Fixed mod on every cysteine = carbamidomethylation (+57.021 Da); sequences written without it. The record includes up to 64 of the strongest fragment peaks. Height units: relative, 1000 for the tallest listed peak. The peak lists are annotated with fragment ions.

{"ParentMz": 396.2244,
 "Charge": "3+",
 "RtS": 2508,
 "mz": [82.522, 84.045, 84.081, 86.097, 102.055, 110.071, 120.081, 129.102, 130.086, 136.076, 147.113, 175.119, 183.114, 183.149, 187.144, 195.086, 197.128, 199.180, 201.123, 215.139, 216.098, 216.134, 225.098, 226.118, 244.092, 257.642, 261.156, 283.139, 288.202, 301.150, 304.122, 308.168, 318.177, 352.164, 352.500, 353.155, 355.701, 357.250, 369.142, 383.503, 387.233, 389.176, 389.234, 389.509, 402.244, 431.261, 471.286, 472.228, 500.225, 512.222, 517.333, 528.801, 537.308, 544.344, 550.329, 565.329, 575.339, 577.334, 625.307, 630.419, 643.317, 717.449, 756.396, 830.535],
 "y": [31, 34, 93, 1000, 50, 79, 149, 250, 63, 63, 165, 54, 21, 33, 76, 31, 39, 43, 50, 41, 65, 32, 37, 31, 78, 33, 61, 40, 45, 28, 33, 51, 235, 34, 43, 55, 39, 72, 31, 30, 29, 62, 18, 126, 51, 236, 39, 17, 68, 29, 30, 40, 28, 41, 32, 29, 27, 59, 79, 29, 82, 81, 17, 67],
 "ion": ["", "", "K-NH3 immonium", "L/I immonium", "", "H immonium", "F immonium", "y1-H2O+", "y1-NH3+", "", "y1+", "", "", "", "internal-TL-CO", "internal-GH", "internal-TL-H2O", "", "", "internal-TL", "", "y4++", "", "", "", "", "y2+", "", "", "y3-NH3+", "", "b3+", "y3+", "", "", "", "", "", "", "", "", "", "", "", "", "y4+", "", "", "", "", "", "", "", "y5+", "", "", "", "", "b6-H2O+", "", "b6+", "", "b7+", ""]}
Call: LGHSFTLIGNK
ID confidence: almost certain
Molecular formula: C54H87N15O15
Theoretical neutral mass: 1185.6506 Da
Bonds covered: 6 of 10
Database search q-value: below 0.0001
Residues the ladder does not order: L1-H3, S4-T6
Another precursor seems to contribute: HSQFIGYPIK (3+), giving 225.098 (b2+) | 353.155 (b3+) | 357.250 (y3+) | 500.225 (b4+) | 577.334 (y5+)

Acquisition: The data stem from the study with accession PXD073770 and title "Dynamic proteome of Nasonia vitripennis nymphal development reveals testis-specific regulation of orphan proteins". The biological material was derived from Nasonia vitripennis. Digestion was done with trypsin. Which instrument? Q Exactive HF.